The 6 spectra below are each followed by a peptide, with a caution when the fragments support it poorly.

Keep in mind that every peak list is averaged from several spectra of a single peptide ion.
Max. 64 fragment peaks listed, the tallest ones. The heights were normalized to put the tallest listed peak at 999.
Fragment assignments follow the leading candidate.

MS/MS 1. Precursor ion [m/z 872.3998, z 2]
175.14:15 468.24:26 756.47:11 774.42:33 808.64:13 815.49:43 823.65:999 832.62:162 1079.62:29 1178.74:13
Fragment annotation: 175.14 [y1], 468.24 [b4-H3PO4], 823.65 [precursor-H3PO4(2+)], 1079.62 [y12], 1178.74 [y13]
Proposed peptide: RNQS(ph)VGSFAAAGAQSGR
Confidence: medium
Lower-ranked matches: RNQSVGSFAAAGAQS(ph)GR, very low; RNQSVGS(ph)FAAAGAQSGR, very low
The site of the modification is ambiguous.

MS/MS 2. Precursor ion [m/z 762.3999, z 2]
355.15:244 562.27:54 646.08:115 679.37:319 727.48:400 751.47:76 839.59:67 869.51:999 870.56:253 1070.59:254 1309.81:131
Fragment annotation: 646.08 [y14-H2O(2+)], 727.48 [y7], 869.51 [y9], 870.56 [y9 13C]
Proposed peptide: SQPAATVAAAAQPQGR
Confidence: low

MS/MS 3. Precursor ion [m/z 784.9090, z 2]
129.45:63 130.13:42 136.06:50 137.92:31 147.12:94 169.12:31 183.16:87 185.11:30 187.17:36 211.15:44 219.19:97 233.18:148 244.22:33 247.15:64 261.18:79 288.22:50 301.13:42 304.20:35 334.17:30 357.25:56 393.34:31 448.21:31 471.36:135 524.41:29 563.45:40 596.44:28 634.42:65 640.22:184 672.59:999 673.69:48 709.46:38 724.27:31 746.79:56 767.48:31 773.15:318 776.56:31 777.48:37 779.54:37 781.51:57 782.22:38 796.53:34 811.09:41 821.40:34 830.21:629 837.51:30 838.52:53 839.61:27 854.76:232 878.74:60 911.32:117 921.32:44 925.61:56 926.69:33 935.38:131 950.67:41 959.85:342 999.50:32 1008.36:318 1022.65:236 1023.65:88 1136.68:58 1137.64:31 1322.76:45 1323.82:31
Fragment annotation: 130.13 [y1-NH3], 147.12 [y1], 219.19 [a2], 247.15 [b2], 304.20 [b3], 393.34 [y3], 563.45 [y5], 634.42 [y6], 781.51 [y7], 821.40 [y8-NH3], 838.52 [y8], 839.61 [y8 13C], 925.61 [y9], 926.69 [y9 13C], 935.38 [b9], 1022.65 [y10], 1023.65 [y10 13C], 1136.68 [y11], 1137.64 [y11 13C], 1322.76 [y13]
Proposed peptide: VFGENPSGFAGLFVK
Confidence: fairly high

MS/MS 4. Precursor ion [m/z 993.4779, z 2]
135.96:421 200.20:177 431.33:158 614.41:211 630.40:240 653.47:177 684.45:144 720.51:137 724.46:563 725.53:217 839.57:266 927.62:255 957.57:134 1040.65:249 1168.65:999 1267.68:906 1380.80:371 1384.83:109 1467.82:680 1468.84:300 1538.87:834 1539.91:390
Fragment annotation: 431.33 [b4-NH3], 653.47 [y5], 724.46 [y6], 725.53 [y6 13C], 839.57 [y7], 1168.65 [y10], 1267.68 [y11], 1380.80 [y12], 1467.82 [y13], 1468.84 [y13 13C], 1538.87 [y14], 1539.91 [y14 13C]
Proposed peptide: SM(ox)NVASLVEISDAYSLDR
Confidence: fairly high

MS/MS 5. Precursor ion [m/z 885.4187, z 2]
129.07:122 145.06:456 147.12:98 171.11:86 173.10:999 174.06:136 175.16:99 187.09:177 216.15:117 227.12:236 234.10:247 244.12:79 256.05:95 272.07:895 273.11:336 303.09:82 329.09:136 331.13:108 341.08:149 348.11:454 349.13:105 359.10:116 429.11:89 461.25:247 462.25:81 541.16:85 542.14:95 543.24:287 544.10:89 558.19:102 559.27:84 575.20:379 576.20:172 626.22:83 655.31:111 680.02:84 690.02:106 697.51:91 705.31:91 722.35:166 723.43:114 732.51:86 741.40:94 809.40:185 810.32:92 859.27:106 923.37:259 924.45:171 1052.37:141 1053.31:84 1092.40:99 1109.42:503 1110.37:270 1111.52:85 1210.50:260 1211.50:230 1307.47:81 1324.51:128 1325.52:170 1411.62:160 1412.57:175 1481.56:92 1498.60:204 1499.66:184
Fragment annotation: 129.07 [y1-H2O], 145.06 [a2], 147.12 [y1], 173.10 [b2], 216.15 [y2-H2O], 234.10 [y2], 244.12 [a3], 272.07 [b3], 331.13 [a4 or y3-NH3], 341.08 [b4-H2O], 348.11 [y3], 359.10 [b4], 461.25 [y4], 462.25 [y4 13C], 542.14 [b6-H2O], 543.24 [b6-NH3], 544.10 [b6-NH3 13C], 558.19 [y5-NH3], 575.20 [y5], 576.20 [y5 13C], 705.31 [y6-NH3], 722.35 [y6], 809.40 [y7], 810.32 [y7 13C], 923.37 [y8], 924.45 [y8 13C], 1052.37 [y9], 1053.31 [y9 13C], 1092.40 [y10-NH3], 1109.42 [y10], 1110.37 [y10 13C], 1210.50 [y11], 1211.50 [y11 13C], 1307.47 [y12-NH3], 1324.51 [y12], 1411.62 [y13], 1412.57 [y13 13C], 1481.56 [y14-NH3], 1498.60 [y14], 1499.66 [y14 13C]
Proposed peptide: TAVSSNTGENSFNLNSK
Confidence: high

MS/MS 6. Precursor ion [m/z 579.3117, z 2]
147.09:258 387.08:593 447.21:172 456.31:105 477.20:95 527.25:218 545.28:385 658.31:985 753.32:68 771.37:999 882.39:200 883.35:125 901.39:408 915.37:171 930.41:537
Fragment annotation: 147.09 [y1], 387.08 [b4], 447.21 [y4], 527.25 [y5-NH3], 658.31 [y6], 753.32 [y7-H2O], 771.37 [y7], 882.39 [y8-H2O], 883.35 [y8-H2O 13C]
Proposed peptide: SGLEINPNVSK
Confidence: fairly high

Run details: Sample origin: Zea mays. Ions fragmented via HCD. Low-resolution MS/MS; allow 0.5 m/z on fragment masses.